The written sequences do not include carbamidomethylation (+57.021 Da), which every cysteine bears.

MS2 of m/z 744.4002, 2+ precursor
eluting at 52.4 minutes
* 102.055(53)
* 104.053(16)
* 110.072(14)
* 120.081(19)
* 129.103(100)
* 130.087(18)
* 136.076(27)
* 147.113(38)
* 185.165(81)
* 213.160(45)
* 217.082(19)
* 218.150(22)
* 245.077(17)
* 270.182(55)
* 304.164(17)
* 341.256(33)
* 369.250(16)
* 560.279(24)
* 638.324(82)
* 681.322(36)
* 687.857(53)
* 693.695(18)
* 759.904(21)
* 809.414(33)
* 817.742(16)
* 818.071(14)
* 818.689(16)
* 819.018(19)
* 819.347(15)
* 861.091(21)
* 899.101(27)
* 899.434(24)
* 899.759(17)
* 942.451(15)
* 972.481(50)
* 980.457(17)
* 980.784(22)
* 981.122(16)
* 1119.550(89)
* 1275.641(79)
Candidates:
* IVGVFYKGNEYAK (0.99)
Chemical formula: C71H106N16O19
Calculated mass: 1486.7820 Da
Precursor mass error: +2.6 ppm
Matched intensity: 74%
Bond coverage: 9 of 12
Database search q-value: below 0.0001
Measured neutral mass: 1486.786 Da
Annotated peaks: imm E (102.055) | imm F (120.081) | y1-H2O+ (129.103) | y1-NH3+ (130.087) | imm Y (136.076) | y1+ (147.113) | a2+ (185.165) | b2+ (213.160) | y2+ (218.150) | b3+ (270.182) | int GVF (304.164) | a4+ (341.256) | b4+ (369.250) | y9++ (560.279) | y11++ (638.324) | y6+ (681.322) | y12++ (687.857) | y7+ (809.414) | y8+ (972.481) | y9+ (1119.550) | y11+ (1275.641)

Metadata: Experimental condition: material: tempeh; extract: SDS lysate, S-Trap tryptic peptides. The digest was prepared with trypsin. MS instrument: Orbitrap Exploris 480 | fragmentation: HCD.